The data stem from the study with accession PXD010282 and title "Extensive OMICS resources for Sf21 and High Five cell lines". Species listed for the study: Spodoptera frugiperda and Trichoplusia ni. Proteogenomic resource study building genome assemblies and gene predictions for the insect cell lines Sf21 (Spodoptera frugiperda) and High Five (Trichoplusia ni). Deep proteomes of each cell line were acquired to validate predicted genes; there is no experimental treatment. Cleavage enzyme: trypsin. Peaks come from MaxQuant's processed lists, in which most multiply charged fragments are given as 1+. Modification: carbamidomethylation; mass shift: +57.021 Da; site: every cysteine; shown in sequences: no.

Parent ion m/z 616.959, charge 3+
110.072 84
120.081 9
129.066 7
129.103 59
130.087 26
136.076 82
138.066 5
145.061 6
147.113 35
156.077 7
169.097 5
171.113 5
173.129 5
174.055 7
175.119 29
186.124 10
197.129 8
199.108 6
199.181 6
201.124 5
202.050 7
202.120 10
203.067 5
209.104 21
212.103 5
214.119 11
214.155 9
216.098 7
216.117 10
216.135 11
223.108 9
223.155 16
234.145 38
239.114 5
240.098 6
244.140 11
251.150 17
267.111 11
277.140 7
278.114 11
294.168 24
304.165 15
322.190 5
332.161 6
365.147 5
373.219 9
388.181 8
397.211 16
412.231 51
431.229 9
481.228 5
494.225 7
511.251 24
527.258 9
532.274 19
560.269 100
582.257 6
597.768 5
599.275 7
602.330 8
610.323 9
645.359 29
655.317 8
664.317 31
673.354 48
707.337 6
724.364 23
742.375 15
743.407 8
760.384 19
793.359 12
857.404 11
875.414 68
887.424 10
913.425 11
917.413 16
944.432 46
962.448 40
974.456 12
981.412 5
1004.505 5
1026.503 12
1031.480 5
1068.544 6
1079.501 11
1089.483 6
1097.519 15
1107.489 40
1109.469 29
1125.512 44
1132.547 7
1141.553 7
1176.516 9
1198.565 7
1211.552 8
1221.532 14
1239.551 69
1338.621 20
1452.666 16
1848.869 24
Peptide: HRHELSDSYNVNYSK
Probability: 0.99
Runners-up: none
Mods: none | Molecular formula: C79H117N25O27 | Share of listed intensity explained: 70% | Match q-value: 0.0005 | From protein: Mitochondrial outer membrane protein SLC25A46 (LOC118274043, A0A2H1W9F0)
Ions assigned: 147.113 -> y1; 234.145 -> y2; 397.211 -> y3; 199.108 -> y3²⁺; 511.251 -> y4; 610.323 -> y5; 724.364 -> y6; 887.424 -> y7; 974.456 -> y8; 1089.483 -> y9; 1176.516 -> y10; 294.168 -> b2; 431.229 -> b3; 216.117 -> b3²⁺; 560.269 -> b4; 673.354 -> b5; 760.384 -> b6; 875.414 -> b7; 962.448 -> b8; 1125.512 -> b9; 1239.551 -> b10; 1338.621 -> b11; 1452.666 -> b12; 129.103 -> y1-H2O; 130.087 -> y1-NH3; 216.135 -> y2-H2O; 494.225 -> y4-NH3; 707.337 -> y6-NH3; 277.140 -> b2-NH3; 742.375 -> b6-H2O; 857.404 -> b7-H2O; 944.432 -> b8-H2O; 1107.489 -> b9-H2O; 1221.532 -> b10-H2O; 532.274 -> a4; 645.359 -> a5; 1097.519 -> a9; 1211.552 -> a10; 1848.869 -> prec; 173.129 -> internal-LS-CO; 186.124 -> internal-NV-CO; 201.124 -> internal-LS; 203.067 -> internal-SD; 214.119 -> internal-NV; 239.114 -> internal-HE-CO; 267.111 -> internal-HE; 278.114 -> internal-YN; 365.147 -> internal-SYN; 110.072 -> imm. H; 136.076 -> imm. Y